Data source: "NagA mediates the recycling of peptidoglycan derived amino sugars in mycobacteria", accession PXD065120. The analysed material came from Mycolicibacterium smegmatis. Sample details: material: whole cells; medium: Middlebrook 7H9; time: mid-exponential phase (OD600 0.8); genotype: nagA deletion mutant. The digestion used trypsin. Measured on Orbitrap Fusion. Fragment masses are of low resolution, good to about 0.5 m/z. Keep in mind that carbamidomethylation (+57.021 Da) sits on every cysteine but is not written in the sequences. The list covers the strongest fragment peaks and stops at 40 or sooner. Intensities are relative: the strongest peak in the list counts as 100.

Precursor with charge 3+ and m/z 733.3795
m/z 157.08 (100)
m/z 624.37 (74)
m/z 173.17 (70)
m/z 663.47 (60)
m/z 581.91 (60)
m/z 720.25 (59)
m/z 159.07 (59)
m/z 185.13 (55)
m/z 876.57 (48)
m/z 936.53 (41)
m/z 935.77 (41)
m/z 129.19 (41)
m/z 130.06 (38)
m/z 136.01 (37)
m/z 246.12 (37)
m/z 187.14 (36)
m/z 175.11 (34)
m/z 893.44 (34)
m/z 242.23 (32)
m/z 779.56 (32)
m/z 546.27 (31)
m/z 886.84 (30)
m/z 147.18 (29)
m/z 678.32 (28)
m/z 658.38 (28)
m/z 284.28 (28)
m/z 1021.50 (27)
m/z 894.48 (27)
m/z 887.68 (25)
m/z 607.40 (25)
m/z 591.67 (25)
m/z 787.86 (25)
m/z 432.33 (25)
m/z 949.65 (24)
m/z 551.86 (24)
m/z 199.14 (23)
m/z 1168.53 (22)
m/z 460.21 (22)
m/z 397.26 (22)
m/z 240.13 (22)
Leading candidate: ALGSPPTTATAGAHADAYLWVK [firm, 99%]
Modifications: none
Formula: C100H152N26O30
Error: -0.0 ppm
Share of listed intensity explained: 46%
Bond coverage: 11 of 21
Measured neutral mass: 2197.117 Da
Order not fixed by the main ion series: A1-L2, P6-T7, T8-A13, H14-A15, A17-L19
Marked peaks: 129.19 -> y1-18, 136.01 -> immonium Y, 147.18 -> y1, 157.08 -> a2, 159.07 -> immonium W, 185.13 -> b2, 242.23 -> b3, 246.12 -> y2, 432.33 -> y3, 551.86 -> y9^2, 591.67 -> y17^3, 624.37 -> b7, 779.56 -> y6, 787.86 -> y15^2, 886.84 -> y17^2, 894.48 -> y7, 935.77 -> y18^2